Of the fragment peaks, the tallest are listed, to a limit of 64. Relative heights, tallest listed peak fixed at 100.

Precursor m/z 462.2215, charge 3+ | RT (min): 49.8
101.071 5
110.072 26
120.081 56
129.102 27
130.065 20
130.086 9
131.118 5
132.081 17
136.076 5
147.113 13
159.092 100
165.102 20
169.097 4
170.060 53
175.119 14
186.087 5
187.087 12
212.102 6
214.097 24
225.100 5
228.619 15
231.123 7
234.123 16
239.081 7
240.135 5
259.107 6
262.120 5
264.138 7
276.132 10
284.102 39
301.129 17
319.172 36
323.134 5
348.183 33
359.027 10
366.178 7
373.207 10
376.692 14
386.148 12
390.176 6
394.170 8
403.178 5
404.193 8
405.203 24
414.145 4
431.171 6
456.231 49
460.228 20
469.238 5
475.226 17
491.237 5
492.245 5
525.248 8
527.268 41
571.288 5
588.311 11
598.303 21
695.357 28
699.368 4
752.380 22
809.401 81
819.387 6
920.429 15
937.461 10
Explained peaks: {"y1 +R": 175.12, "y3 +GS": 319.17, "y4 +H": 456.23, "y4++": 228.62, "y5 +A": 527.27, "y5++": 264.14, "y6 +A": 598.30, "y7 +P": 695.36, "y7++": 348.18, "y8 +G": 752.38, "y8++": 376.69, "y9 +G": 809.40, "y9++": 405.20, "y10 +Q": 937.46, "y10++": 469.24, "b2 +WN": 301.13, "y10-NH3": 920.43, "y10-H2O++": 460.23, "b2-NH3": 284.10, "b3-NH3": 431.17, "internal PA": 169.10, "internal QG": 186.09, "internal GGP": 212.10, "internal NF-CO": 234.12, "internal PAA": 240.14, "internal NF": 262.12, "internal FQ": 276.13, "internal NFQ": 390.18, "imm(Q)": 101.07, "imm(H)": 110.07, "imm(F)": 120.08, "imm(W)": 159.09}
Rank 1: WNFQGGPAAHGSR [99%]
Modifications: none; Theoretical neutral mass: 1383.6432 Da; Error: -0.4 ppm; Protein match: 50S ribosomal protein L3 (rplC, A0AAI8MLM1); Stretches of unproven order: W1-N2, G11-S12

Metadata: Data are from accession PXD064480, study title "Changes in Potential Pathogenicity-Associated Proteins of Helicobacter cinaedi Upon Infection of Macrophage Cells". Sample species: Helicobacter cinaedi CCUG 18818 = ATCC BAA-847. Protease: trypsin. Run on Q Exactive HF.